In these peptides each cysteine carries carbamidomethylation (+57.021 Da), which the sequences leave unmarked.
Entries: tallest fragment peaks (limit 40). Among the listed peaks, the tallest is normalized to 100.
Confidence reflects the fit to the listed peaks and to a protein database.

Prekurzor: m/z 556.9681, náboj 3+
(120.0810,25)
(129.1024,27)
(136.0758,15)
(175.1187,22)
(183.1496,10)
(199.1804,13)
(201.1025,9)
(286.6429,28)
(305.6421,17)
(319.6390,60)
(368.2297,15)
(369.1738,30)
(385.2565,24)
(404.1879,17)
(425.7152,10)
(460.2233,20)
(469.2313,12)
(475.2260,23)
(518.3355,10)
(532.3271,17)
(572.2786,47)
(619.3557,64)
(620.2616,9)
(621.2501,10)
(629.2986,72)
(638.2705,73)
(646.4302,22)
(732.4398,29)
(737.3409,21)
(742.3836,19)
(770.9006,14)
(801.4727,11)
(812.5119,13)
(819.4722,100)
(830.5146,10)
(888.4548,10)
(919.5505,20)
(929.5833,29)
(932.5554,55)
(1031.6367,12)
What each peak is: 175.12 y1 | 385.26 y3 | 532.33 y4 | 619.36 y5 | 732.44 y6 | 819.47 y7 | 932.56 y8 | 770.90 y13(2+) | 638.27 b5 | 319.64 b5(2+) | 737.34 b6 | 369.17 b6(2+) | 425.72 b7(2+) | 469.23 b8(2+) | 368.23 y3-NH3 | 620.26 b5-H2O | 621.25 b5-NH3 | 460.22 b8-H2O(2+) | 120.08 immonium F
Leading candidate: KPCN(+0.98)HVLSLSFPIR, probability 0.99
Elemental formula: C75H121N21O20S | Theoretical neutral mass: 1667.8817 Da | Precursor error: +0.4 ppm | Share of listed intensity explained: 59% | Bond coverage: 9 of 13 | Observed mass: 1667.882 Da

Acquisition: The sample is from Homo sapiens. Experimental condition: run type: fraction series; strain: Hep3B; material: cells; health: hepatocellular carcinoma; method: Q Exactive, data-dependent LC-MS/MS; fraction: fraction 15. Fragmentation type: HCD.